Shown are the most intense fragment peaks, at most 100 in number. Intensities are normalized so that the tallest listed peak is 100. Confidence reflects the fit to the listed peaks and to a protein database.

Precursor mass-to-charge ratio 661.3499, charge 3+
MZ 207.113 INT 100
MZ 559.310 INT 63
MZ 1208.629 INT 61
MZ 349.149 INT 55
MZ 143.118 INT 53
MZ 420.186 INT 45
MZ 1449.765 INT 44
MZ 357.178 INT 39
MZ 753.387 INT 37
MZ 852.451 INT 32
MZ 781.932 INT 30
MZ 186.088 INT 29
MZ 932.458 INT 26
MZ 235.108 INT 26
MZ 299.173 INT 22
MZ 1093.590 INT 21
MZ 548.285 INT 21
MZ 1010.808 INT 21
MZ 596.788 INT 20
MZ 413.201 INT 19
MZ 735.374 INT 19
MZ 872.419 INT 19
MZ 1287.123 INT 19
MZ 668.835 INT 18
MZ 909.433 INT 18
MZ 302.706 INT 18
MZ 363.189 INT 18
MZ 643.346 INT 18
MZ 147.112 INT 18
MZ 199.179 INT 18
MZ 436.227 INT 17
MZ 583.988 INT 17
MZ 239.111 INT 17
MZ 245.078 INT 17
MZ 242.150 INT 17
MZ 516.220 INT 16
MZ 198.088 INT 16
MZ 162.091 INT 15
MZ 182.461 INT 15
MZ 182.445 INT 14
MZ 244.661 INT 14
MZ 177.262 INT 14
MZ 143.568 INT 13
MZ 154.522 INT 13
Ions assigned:
147.112 y(1)
363.189 y(3)
559.310 y(5)
753.387 y(6)
852.451 y(7)
1093.590 y(9)
1208.629 y(10)
668.835 y(11) 2+
1449.765 y(12)
781.932 y(13) 2+
235.108 b(2)
349.149 b(3)
420.186 b(4)
735.374 y(6)-H2O
872.419 b(8)-NH3
207.113 a(2)
186.088 int(NA)
242.150 int(LQ)
299.173 int(NAI)
357.178 int(LQD)
413.201 int(PVTD)
Best match: SFNAILQDIQVH[+57.0215]PVTDK - 90%
Mods: carbamidomethylation on H12 | Formula: C88H140N24O28 | Calculated monoisotopic mass: 1981.0269 Da | Explained intensity: 63% | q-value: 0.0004

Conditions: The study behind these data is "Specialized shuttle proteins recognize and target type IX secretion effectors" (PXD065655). The sample was sourced from Flavobacterium johnsoniae. Conditions of this sample: strain: CJ1827 (streptomycin-resistant derivative of ATCC 17061); material: cell lysate; medium: Casitone Yeast Extract (CYE); extract: anti-GFP co-immunoprecipitation after DSSO cross-linking. The proteins had been digested by trypsin. Data acquired on Q Exactive Plus. Fragments with a clear isotope pattern were recalculated as singly charged ions.